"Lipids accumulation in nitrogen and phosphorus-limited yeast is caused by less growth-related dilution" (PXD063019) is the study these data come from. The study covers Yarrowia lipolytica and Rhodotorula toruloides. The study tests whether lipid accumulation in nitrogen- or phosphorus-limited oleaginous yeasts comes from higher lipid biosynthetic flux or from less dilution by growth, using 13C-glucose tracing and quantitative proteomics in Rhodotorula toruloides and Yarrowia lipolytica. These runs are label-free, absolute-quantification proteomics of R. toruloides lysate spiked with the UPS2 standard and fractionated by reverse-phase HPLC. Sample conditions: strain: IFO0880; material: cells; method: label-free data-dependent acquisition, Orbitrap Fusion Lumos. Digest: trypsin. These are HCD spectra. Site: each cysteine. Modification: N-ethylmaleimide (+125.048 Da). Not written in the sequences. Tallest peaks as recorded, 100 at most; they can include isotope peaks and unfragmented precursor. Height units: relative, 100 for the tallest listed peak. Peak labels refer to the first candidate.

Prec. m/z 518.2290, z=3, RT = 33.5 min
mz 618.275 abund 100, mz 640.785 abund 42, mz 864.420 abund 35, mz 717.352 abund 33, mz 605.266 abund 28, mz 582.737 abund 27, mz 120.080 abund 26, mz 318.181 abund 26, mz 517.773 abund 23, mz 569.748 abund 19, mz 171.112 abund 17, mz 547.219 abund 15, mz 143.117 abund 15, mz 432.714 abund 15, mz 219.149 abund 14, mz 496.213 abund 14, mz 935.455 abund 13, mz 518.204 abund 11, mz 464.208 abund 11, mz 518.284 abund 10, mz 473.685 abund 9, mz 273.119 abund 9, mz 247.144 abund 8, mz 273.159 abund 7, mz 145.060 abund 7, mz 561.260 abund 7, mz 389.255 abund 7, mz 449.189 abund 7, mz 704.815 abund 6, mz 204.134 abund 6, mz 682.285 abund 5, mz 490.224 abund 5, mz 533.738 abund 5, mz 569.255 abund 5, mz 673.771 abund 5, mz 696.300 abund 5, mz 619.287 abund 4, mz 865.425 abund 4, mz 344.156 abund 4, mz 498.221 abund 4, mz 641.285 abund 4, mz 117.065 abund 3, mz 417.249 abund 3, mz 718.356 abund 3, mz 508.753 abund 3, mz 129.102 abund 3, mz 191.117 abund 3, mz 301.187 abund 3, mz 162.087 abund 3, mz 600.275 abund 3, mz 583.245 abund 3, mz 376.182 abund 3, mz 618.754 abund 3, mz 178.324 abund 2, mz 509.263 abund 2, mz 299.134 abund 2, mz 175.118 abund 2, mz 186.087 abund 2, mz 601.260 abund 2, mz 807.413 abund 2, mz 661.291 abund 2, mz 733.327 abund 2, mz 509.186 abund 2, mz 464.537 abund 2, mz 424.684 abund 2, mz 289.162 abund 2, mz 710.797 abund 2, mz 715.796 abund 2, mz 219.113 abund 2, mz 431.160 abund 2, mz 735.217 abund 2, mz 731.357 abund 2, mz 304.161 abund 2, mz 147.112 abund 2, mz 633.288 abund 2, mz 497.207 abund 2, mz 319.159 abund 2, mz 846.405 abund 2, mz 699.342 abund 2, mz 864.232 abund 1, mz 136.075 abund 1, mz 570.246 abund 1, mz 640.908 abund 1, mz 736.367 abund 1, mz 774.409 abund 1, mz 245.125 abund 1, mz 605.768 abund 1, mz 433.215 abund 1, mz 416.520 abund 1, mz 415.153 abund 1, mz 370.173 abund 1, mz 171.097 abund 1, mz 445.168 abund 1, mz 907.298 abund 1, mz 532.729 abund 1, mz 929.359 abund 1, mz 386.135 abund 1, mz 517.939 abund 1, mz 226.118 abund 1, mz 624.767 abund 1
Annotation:
  175.118 y_1 +R
  289.162 y_3 +GG
  496.213 y_8 2+
  569.748 y_9 2+ +F
  605.266 y_10 2+ +A
  640.785 y_11 2+ +A
  704.815 y_12 2+ +Q
  145.060 b_2 +SG
  273.119 b_3 +Q
  344.156 b_4 +A
  619.287 b_7 +AFG
  733.327 b_8 +N
  696.300 y_12-NH3 2+
  117.065 a_2
  245.125 a_3
  120.080 F immonium
  570.246 y_9 2+ iso1
  605.768 y_10 2+ iso1
  641.285 y_11 2+ iso1
Hits:
* SGQAAFGNM[+15.9949]CRGGR (99%)
PTMs: oxidation on M9
Mass error: -1.2 ppm
Intensity explained: 25%
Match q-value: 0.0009
Measured neutral mass: 1551.665 Da
Order not fixed by the main ion series: S1-G2, M9-R11